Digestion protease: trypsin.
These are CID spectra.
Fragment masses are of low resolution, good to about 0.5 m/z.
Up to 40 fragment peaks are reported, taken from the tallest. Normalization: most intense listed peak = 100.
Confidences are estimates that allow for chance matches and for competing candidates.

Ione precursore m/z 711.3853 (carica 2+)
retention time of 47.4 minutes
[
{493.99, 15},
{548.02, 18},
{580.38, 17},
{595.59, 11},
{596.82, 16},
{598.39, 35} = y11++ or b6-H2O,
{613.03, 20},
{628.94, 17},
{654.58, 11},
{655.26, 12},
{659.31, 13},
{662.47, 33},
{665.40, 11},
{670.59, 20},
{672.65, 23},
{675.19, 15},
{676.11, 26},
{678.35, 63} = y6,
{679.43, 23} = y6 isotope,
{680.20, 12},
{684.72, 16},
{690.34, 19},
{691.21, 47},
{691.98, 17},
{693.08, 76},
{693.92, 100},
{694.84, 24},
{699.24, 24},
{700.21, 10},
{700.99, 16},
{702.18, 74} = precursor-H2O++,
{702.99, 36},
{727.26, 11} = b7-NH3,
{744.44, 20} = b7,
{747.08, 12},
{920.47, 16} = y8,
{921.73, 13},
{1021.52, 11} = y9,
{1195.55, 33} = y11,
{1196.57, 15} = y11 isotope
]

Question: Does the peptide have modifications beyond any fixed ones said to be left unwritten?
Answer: No reportable modification.

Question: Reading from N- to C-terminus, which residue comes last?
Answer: K, that is, lysine.

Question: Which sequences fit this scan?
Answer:
  LLSSTNQPSFLSK (prob. 99%)

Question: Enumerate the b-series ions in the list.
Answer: b7.

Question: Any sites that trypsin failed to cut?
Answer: Missed cleavages: none.